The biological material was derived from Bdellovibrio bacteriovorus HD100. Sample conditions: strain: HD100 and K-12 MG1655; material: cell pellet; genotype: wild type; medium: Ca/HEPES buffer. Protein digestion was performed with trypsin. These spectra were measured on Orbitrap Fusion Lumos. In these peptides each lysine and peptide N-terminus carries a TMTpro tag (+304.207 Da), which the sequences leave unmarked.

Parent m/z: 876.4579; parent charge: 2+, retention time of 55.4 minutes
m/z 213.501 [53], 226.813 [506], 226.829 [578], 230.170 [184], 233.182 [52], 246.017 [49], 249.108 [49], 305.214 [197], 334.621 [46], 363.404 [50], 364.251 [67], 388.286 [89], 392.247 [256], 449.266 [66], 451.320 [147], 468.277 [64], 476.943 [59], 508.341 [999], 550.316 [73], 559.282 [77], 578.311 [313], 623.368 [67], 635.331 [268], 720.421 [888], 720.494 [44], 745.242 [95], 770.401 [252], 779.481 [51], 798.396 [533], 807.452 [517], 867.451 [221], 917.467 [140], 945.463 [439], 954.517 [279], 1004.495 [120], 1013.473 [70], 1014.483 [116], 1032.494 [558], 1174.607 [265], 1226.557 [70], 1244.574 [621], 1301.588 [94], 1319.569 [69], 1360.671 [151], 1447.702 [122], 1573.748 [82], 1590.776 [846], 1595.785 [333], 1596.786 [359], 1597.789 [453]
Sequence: SGEGYFSPDGK
Chance of being right: 0.99
Modified residues: only the fixed ones; Monoisotopic mass: 1750.9023 Da; Matched intensity: 64%; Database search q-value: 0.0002; From protein: Component of the Tol biopolymer transport system (Bd2053, Q6MLF8); Position in protein: 64-74; Residues whose order the peaks leave open: none
Assigned peaks: [(305.214, "cleaved tag"), (364.251, "a1"), (392.247, "b1"), (449.266, "b2"), (451.320, "y1"), (508.341, "y2"), (550.316, "a3"), (578.311, "b3"), (623.368, "y3"), (635.331, "b4"), (720.421, "y4"), (770.401, "a5"), (798.396, "b5"), (807.452, "y5"), (867.451, "parent-H2O++"), (917.467, "a6"), (945.463, "b6"), (954.517, "y6"), (1004.495, "a7"), (1014.483, "b7-H2O"), (1032.494, "b7"), (1174.607, "y8"), (1226.557, "b9-H2O"), (1244.574, "b9"), (1301.588, "b10"), (1360.671, "y10")]